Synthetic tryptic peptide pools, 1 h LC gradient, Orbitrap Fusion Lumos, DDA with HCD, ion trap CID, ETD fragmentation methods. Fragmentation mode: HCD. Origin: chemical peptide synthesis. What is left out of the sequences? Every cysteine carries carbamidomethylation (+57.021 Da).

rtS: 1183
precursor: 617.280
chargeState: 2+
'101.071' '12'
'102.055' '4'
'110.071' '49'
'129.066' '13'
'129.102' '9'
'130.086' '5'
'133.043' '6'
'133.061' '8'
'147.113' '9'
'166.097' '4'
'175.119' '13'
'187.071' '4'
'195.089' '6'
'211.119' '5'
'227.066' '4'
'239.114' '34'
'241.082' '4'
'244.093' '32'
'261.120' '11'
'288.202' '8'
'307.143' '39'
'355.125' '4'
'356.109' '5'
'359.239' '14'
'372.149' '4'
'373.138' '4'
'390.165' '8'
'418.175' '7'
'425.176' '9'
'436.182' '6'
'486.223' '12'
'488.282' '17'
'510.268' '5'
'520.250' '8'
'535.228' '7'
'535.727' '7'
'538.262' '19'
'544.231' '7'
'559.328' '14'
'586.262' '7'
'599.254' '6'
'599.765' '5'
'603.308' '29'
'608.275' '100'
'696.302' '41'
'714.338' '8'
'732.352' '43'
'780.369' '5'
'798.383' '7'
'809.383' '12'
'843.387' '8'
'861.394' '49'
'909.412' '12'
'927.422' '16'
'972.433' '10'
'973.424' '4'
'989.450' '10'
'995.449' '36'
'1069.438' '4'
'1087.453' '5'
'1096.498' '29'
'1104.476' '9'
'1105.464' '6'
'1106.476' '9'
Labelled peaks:
608.275 → precursor-H2O++
110.071 → immonium H
696.302 → y5
307.143 → y2
995.449 → y8
239.114 → b2
1096.498 → y9
538.262 → b5
927.422 → b8
909.412 → b8-H2O
809.383 → y6
261.120 → internal PY
425.176 → b4
129.102 → y1-H2O
147.113 → y1
520.250 → b5-H2O
390.165 → internal PYE
535.727 → b9-H2O++ 13C
418.175 → y3-H2O
535.228 → b9-H2O++
798.383 → b7
544.231 → b9++
599.254 → y4
436.182 → y3
133.043 → immonium C(cam)
780.369 → b7-H2O
211.119 → a2
1087.453 → b9
510.268 → a5
130.086 → y1-NH3
1069.438 → b9-H2O
102.055 → immonium E
372.149 → internal PYE-H2O
187.071 → internal GE
Sequence: HTGEIPYECK
Probability: 50%
Next best: HTGELPYECK [50%]
Leucine and isoleucine cannot be told apart here.